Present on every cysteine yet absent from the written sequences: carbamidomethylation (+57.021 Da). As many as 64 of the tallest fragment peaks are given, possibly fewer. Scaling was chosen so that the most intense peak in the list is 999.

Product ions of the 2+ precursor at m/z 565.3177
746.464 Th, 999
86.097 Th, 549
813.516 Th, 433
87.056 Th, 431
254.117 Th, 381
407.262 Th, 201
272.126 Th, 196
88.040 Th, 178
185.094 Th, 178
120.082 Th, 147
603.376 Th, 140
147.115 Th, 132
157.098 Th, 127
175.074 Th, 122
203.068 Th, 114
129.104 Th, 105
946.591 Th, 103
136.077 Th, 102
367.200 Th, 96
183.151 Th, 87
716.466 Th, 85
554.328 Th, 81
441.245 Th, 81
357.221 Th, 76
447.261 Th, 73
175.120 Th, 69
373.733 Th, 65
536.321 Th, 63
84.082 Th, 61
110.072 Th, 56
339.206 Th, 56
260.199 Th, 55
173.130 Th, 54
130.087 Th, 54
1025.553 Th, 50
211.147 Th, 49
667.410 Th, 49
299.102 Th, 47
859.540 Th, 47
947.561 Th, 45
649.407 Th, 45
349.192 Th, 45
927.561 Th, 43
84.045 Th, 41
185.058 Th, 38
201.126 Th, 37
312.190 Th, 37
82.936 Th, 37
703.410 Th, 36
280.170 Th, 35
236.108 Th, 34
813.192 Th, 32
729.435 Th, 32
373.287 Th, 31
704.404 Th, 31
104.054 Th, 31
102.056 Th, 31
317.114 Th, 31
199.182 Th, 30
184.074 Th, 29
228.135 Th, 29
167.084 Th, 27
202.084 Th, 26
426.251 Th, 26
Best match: DSNPLTEILK
Confidence: 0.99
Chemical formula: C49H84N12O18
Theoretical neutral mass: 1128.6027 Da
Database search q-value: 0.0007
Precursor neutral mass: 1128.621 Da
Stretches of unproven order: D1-S2, T6-E7
Peak annotations:
147.115,y1
260.199,y2
373.287,y3
603.376,y5
716.466,y6
813.516,y7
407.262,y7^2+
927.561,y8
203.068,b2
317.114,b3
129.104,y1-H2O
130.087,y1-NH3
185.058,b2-H2O
299.102,b3-H2O
88.040,a1
175.074,a2
554.328,internal-PLTEI
667.410,internal-PLTEIL
84.045,imm E-H2O
84.082,imm K-NH3
86.097,imm L/I
87.056,imm N
102.056,imm E

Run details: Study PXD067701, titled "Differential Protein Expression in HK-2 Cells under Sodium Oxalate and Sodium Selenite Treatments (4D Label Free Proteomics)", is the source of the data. Sample: Homo sapiens. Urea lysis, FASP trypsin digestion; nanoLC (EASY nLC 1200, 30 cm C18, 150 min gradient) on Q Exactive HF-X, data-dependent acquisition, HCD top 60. Enzyme used for proteolysis: trypsin. Fragmented using HCD.